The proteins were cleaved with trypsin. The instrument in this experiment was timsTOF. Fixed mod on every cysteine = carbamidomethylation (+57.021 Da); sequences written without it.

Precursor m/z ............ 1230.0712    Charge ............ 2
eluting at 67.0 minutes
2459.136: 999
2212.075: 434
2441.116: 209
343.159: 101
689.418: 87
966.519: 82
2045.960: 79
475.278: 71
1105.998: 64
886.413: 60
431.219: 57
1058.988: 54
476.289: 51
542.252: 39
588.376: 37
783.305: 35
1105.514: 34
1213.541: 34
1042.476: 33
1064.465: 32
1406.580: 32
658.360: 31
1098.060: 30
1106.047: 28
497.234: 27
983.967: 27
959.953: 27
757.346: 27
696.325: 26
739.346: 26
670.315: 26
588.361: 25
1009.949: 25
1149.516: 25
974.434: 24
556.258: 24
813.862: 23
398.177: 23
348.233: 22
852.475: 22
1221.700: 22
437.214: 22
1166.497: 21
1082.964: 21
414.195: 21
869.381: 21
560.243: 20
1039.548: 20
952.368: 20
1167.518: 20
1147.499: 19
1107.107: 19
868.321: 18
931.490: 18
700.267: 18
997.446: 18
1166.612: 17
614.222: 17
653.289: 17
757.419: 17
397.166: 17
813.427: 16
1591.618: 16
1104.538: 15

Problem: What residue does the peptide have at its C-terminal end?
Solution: Residue: lysine (K).

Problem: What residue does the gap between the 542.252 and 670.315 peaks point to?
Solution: The interval measures 128.063 and matches glutamine (Q), residue mass 128.059.

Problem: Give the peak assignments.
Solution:
  343.159 b3
  397.166 b4-NH3
  414.195 b4
  475.278 y4
  542.252 b5
  588.376 y5
  653.289 b6-NH3
  670.315 b6
  689.418 y6
  739.346 b7-H2O
  757.346 b7
  852.475 y7
  886.413 b8-H2O
  966.519 y8
  1058.988 y18^2+
  1147.499 b10-H2O
  2045.960 y17
  2212.075 y19-H2O
  2459.136 p

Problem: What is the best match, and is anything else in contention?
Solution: {"DNLAQQSFNM(+15.99)EQANYTIQSLK": 0.99}

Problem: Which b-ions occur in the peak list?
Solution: b3, b4, b5, b6 and b7.

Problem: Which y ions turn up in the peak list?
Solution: y4, y5, y6, y7, y8, y17 and y18.

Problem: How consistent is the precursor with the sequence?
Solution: Computed m/z 1230.0790, giving -6.3 ppm error.

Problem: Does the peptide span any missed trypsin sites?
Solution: No missed sites.